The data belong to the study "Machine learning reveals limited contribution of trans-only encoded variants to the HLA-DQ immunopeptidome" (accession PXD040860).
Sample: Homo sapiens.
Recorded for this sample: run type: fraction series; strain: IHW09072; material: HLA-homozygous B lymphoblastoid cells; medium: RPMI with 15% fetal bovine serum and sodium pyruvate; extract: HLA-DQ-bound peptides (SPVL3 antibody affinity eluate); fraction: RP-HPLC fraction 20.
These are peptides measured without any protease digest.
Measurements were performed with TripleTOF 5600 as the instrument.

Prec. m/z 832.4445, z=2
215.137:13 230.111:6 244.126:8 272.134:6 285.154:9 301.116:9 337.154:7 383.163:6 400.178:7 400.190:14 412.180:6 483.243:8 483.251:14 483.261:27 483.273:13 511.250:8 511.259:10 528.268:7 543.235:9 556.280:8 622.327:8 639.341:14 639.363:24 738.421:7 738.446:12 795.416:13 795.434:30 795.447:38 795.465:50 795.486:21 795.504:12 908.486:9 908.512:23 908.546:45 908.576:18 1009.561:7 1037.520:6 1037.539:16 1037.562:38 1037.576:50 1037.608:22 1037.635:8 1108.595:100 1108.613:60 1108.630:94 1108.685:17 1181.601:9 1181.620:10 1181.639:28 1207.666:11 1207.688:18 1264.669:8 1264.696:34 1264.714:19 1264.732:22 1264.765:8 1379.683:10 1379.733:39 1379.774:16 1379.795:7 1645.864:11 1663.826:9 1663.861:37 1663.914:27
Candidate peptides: {"VGQDGVAELGVRPGGGPV": "99%"}
Modified residues: none
Formula: C71H118N22O24
Calculated monoisotopic mass: 1662.8689 Da
Precursor error: +3.3 ppm
Intensity explained: 36%
Cleavages seen: 11 of 17
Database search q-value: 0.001
Protein match: Immunoglobulin superfamily member 8 (IGSF8, Q969P0)
Position in protein: 500-517
Organism: Homo sapiens
Neutral mass: 1662.874 Da
Peak labels:
215.137 13 y2
230.111 6 ?
244.126 8 ?
272.134 6 ?
285.154 9 b3
301.116 9 int. GQD
337.154 7 ?
383.163 6 b4-NH3
400.178 7 b4
400.190 14 ?
412.180 6 ?
483.243 8 ?
483.251 14 ?
483.261 27 y6
483.273 13 ?
511.250 8 ?
511.259 10 ?
528.268 7 ?
543.235 9 ?
556.280 8 b6
622.327 8 y7-NH3
639.341 14 ?
639.363 24 y7
738.421 7 y8
738.446 12 ?
795.416 13 ?
795.434 30 ?
795.447 38 y9
795.465 50 ?
795.486 21 ?
795.504 12 ?
908.486 9 ?
908.512 23 ?
908.546 45 y10
908.576 18 ?
1009.561 7 ?
1037.520 6 ?
1037.539 16 ?
1037.562 38 ?
1037.576 50 y11
1037.608 22 ?
1037.635 8 ?
1108.595 100 ?
1108.613 60 y12
1108.630 94 ?
1108.685 17 ?
1181.601 9 ?
1181.620 10 b12
1181.639 28 ?
1207.666 11 ?
1207.688 18 y13
1264.669 8 ?
1264.696 34 y14
1264.714 19 ?
1264.732 22 ?
1264.765 8 ?
1379.683 10 ?
1379.733 39 y15
1379.774 16 ?
1379.795 7 ?
1645.864 11 ?
1663.826 9 ?
1663.861 37 p
1663.914 27 ?